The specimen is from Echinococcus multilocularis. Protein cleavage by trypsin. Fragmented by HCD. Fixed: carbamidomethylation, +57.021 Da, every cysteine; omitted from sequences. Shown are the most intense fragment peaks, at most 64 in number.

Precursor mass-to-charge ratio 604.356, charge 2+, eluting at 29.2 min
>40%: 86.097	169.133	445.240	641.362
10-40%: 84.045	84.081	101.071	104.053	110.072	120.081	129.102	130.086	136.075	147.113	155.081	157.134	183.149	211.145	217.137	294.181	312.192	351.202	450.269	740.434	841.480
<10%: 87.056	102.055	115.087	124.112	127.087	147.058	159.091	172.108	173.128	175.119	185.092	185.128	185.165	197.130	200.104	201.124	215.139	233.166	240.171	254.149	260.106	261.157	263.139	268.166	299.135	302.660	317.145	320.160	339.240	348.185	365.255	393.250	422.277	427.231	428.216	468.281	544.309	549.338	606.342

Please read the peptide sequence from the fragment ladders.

From precursor m/z 604.356 and charge 2+, the neutral mass comes to 1206.697 Da.

Starting from water plus a proton (19.018), the y series reads from the C-terminus:
y1 147.113: +128.095 = K
y2 261.157: +114.044 = N
y3 348.185: +87.028 = S
y4 445.240: +97.055 = P
y5 544.309: +99.069 = V
y6 641.362: +97.053 = P
y7 740.434: +99.072 = V
y8 841.480: +101.046 = T
Delta mass, final y ion to intact peptide (MH+): 366.22 = a stretch of undetermined residues

In the b series, reading runs from the N-terminus and begins at a proton (1.007):
b ion 254.149: +253.142 = possibly P + R (order not shown)
b ion 468.281: +214.132 = possibly L/I + T (order not shown)

b 254.149 plus y 841.480 differs from the neutral mass plus two protons by 113.08 = L/I

Putting the steps together: [253.142 Da]LTVPVPSNK. This is not a full sequence. Mass does not tell L from I, so L stands for either.

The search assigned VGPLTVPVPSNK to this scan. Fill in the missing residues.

- VGP: calculated 253.143, observed 253.142
Calculated mass 1206.697 Da; observed 1206.697 Da.

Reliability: secure
Assigned peaks:
- immonium K-NH3, 84.081
- immonium L/I, 86.097
- immonium N, 87.056
- int. GP-CO, 127.087
- a2, 129.102
- y1-NH3, 130.086
- y1, 147.113
- int. GP, 155.081
- int. VP-CO, 169.133
- int. TV-CO, 173.128
- int. PL-CO, 183.149
- int. PS, 185.092
- int. VP, 197.130
- int. TV, 201.124
- int. PL, 211.145
- int. LT, 215.139
- b3, 254.149
- y2, 261.157
- int. GPL, 268.166
- int. PVP, 294.181
- int. PSN, 299.135
- int. PLT, 312.192
- y3, 348.185
- int. VPVP, 393.250
- y4-H2O, 427.231
- y4-NH3, 428.216
- y4, 445.240
- b5-H2O, 450.269
- b5, 468.281
- y5, 544.309
- b6-H2O, 549.338
- y6, 641.362
- y7, 740.434
- y8, 841.480